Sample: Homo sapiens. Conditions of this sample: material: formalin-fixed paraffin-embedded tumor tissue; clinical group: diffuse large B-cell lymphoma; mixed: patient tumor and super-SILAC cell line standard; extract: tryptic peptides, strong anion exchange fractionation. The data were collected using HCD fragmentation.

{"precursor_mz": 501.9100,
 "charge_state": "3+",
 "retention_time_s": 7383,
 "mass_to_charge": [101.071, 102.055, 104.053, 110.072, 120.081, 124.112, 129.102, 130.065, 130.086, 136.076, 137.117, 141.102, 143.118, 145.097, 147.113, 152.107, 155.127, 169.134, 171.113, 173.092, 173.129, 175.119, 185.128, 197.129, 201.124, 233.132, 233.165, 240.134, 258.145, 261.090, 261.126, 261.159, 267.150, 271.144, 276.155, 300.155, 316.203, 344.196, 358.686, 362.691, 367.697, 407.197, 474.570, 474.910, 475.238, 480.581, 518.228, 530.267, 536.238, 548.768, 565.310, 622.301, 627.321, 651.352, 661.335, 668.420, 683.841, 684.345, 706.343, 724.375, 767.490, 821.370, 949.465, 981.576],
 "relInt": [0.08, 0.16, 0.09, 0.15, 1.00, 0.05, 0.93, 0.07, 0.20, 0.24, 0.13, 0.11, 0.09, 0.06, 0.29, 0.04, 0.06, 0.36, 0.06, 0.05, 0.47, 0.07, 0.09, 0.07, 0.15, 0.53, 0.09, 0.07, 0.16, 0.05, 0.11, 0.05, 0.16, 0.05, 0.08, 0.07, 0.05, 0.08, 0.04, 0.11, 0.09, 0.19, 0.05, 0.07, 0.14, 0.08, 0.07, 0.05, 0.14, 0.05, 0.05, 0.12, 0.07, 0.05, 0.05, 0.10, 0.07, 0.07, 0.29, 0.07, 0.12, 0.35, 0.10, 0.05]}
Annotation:
102.055	Imm-E
104.053	Imm-M
120.081	Imm-F
129.102	y1-H2O
130.086	y1-NH3
143.118	int. GL-CO
147.113	y1
171.113	int. GL
197.129	b2-CH4SO
233.132	a2
233.165	int. IF-CO
258.145	y2-H2O
261.090	int. EM
261.126	b2
261.159	int. IF
276.155	y2
300.155	int. GLE
344.196	b3-CH4SO
407.197	y3
475.238	y8^2
480.581	parent-CH4SO^3
518.228	y4-H2O
536.238	y4
548.768	y9^2
622.301	y10^2
706.343	y6
821.370	y7
949.465	y8
Peptide call: M[+15.9949]IFFKDGLEMEK
Reliability: 99%
Mods: oxidation on M1; Chemical formula: C68H106N14O20S2; Calculated mass: 1502.7149 Da; Error: -4.5 ppm; Bonds covered: 9 of 11; Organism: Homo sapiens